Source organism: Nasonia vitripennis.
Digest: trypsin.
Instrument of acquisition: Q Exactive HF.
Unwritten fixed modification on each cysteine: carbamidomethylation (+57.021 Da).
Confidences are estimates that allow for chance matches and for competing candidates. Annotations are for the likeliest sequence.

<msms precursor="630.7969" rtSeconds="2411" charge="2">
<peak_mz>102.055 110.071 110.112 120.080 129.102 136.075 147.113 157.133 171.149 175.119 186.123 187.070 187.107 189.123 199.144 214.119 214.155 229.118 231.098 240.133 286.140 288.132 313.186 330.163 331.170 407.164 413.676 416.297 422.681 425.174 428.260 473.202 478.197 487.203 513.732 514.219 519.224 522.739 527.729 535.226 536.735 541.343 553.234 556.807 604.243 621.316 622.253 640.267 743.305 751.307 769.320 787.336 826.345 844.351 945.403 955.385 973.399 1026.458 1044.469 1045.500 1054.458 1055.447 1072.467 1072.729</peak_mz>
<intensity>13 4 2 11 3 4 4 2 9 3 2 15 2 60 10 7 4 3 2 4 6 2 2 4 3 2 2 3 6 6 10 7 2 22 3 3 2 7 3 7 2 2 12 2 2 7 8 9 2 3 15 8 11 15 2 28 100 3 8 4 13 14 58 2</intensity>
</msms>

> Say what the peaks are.
b9 = 973.40, y2 = 189.12, b10 = 1072.47, b9-H2O = 955.39, b9++ = 487.20, b8 = 844.35, int GE = 187.07, b7-H2O = 769.32, b10-NH3 = 1055.45, a1 = 102.06, b10-H2O = 1054.46, b5 = 553.23, immonium F = 120.08, b8-H2O = 826.35, int VV = 199.14, int VV-CO = 171.15, b6 = 640.27, b7 = 787.34, a10 = 1044.47, b6-H2O = 622.25, b5-H2O = 535.23, y6 = 621.32, int GEV = 286.14, b4 = 425.17, b8++ = 422.68, immonium H = 110.07, int EV = 229.12, b10-H2O++ = 527.73, b4-H2O = 407.16, b10++ = 536.74, a9 = 945.40, b8-H2O++ = 413.68, b9-H2O++ = 478.20, b2 = 231.10

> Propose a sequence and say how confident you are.
ETGHQSFGEVVA - confident

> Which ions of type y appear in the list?
y2 and y6.